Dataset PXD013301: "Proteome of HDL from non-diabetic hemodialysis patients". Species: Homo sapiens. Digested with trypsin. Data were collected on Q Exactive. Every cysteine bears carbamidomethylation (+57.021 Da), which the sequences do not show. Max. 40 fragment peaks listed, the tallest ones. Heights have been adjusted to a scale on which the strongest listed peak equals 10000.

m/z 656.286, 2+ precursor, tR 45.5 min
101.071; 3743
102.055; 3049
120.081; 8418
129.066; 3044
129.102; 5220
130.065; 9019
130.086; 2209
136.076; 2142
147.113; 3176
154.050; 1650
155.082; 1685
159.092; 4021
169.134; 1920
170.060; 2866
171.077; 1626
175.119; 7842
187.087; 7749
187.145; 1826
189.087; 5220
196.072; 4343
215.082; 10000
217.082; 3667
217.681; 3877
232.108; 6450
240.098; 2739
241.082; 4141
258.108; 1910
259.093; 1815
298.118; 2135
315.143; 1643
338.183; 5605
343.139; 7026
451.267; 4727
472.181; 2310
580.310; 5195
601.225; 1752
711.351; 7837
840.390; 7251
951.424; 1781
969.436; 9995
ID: [Formyl]-WQEEMELYR (probable)
Chemical formula: C58H82N14O19S | Matched intensity: 60% | Backbone bonds with an ion: 8 of 8 | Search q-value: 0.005 | Taxon: Homo sapiens | Observed mass: 1310.557 Da
Assignments: [(215.082, "b1"), (969.436, "y7"), (175.119, "y1"), (711.351, "y5"), (187.087, "a1"), (840.390, "y6"), (343.139, "b2"), (338.183, "y2"), (580.310, "y4"), (451.267, "y3"), (241.082, "internal EE-H2O"), (159.092, "W immonium"), (101.071, "Q immonium"), (102.055, "E immonium"), (240.098, "internal QE-H2O"), (472.181, "b3"), (136.076, "Y immonium"), (258.108, "internal QE"), (259.093, "internal EE"), (951.424, "y7-H2O"), (601.225, "b4"), (315.143, "a2")]